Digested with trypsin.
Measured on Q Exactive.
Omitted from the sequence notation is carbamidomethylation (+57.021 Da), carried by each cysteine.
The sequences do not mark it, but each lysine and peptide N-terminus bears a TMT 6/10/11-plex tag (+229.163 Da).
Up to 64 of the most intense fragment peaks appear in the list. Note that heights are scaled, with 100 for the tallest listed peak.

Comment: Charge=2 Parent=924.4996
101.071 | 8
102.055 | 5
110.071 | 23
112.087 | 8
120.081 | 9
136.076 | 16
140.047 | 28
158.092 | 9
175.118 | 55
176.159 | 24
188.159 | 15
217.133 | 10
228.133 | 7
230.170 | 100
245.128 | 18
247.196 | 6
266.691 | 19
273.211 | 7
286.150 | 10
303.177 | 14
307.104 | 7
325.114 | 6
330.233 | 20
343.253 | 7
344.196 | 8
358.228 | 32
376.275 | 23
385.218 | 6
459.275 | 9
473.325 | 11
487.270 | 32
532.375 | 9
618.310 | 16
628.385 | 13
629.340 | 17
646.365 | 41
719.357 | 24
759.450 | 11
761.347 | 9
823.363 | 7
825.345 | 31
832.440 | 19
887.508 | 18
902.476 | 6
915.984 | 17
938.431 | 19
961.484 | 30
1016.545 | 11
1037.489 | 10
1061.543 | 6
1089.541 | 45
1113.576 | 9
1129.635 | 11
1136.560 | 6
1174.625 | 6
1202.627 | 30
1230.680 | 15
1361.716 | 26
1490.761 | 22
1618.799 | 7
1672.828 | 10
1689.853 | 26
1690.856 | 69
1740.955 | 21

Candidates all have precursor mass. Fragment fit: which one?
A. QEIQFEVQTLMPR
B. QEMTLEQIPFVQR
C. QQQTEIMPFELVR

B, which is QEMTLEQIPFVQR.

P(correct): 0.99
Fragment matches: intact tag = 230.170 | y1 = 175.118 | b7 = 1089.541 | y5 = 646.365 | b2 = 487.270 | b1 = 358.228 | b8 = 1202.627 | b6 = 961.484 | y11 = 1361.716 | b4 = 719.357 | y12 = 1490.761 | a1 = 330.233 | b5 = 832.440 | internal-PF = 245.128 | y7 = 887.508 | y5-NH3 = 629.340 | parent-NH3++ = 915.984 | b3 = 618.310 | y10 = 1230.680 | y2 = 303.177 | y8 = 1016.545 | y9 = 1129.635 | y6 = 759.450 | internal-PF-CO = 217.133 | y2-NH3 = 286.150 | Imm-F = 120.081 | y1-NH3 = 158.092 | a2 = 459.275 | Imm-R-NH3 = 112.087 | internal-PFV = 344.196 | Imm-Q = 101.071 | internal-VQ = 228.133 | a7 = 1061.543 | a8 = 1174.625 | y3-NH3 = 385.218 | Imm-E = 102.055